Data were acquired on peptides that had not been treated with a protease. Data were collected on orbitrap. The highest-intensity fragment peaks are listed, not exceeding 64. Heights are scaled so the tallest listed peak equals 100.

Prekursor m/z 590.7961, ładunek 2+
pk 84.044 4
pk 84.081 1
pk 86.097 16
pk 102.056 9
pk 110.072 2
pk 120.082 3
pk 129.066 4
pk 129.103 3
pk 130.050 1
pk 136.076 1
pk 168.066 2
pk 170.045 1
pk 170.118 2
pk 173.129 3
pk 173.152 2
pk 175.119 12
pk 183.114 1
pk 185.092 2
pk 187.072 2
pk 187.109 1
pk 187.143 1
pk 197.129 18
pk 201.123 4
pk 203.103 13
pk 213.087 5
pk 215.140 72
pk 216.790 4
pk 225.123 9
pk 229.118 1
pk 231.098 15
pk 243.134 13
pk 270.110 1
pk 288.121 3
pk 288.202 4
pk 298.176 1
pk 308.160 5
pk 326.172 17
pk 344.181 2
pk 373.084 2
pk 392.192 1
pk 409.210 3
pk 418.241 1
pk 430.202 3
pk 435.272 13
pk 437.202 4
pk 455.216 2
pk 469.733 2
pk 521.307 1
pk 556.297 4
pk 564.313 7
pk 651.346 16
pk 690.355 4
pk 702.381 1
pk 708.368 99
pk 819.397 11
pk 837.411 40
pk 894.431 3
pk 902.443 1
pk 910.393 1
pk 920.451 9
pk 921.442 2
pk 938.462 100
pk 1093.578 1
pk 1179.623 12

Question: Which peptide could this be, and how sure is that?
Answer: EITEGSEFLR (prob. 0.99)

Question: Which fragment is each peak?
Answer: y8 at 938.462 | y6 at 708.368 | a2 at 215.140 | y7 at 837.411 | y5 at 651.346 | immonium L/I at 86.097 | internal-TE at 231.098 | internal-TE-CO at 203.103 | y3 at 435.272 | b2 at 243.134 | y1 at 175.119 | y7-H2O at 819.397 | y8-H2O at 920.451 | b2-H2O at 225.123 | a1 at 102.056 | y4 at 564.313 | internal-TE-H2O at 213.087 | y2 at 288.202 | immonium E-H2O at 84.044 | y6-H2O at 690.355 | internal-TEG at 288.121 | immonium F at 120.082 | internal-EG at 187.072 | b3 at 344.181 | y8(2+) at 469.733 | b4-H2O at 455.216 | internal-TEG-H2O at 270.110 | y3-NH3 at 418.241

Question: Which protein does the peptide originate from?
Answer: Iron-sulfur cluster assembly 2 homolog, mitochondrial (ISCA2, Q86U28), residues 62 to 71.